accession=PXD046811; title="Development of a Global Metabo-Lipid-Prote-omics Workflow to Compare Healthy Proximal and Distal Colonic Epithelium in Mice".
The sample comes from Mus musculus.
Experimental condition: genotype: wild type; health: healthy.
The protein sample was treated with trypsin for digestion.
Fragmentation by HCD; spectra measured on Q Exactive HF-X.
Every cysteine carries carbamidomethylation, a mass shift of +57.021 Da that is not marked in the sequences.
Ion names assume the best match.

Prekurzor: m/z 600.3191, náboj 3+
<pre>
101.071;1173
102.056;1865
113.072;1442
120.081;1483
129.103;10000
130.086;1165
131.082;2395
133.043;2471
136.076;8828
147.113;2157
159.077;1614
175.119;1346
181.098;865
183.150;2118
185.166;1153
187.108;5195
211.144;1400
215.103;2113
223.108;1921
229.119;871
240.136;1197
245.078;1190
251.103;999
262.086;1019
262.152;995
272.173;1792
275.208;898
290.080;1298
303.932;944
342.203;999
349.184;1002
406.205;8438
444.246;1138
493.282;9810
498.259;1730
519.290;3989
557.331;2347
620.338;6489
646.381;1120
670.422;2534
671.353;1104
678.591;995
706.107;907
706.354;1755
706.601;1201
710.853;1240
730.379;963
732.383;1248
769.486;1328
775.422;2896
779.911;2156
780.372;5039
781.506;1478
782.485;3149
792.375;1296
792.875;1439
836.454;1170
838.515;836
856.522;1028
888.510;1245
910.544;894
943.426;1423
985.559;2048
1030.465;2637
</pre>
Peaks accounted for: 175.12 is y1, 262.15 is y2, 349.18 is y3, 406.21 is y4, 519.29 is y5, 620.34 is y6, 780.37 is y7, 943.43 is y8, 1030.47 is y9, 444.25 is b4, 557.33 is b5, 670.42 is b6, 769.49 is b7, 856.52 is b8, 342.20 is int DII, 133.04 is imm(C(cam)), 136.08 is imm(Y)
Top candidate: SKDIILVSYCTLGSSR - near certain
PTMs: only the fixed ones
Formula: C77H131N21O26S
Precursor error: +3.3 ppm
Cleavages seen: 12 of 15
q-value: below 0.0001
Protein's organism: Mus musculus
Measured neutral mass: 1797.935 Da
Residues whose order the peaks leave open: S1-I4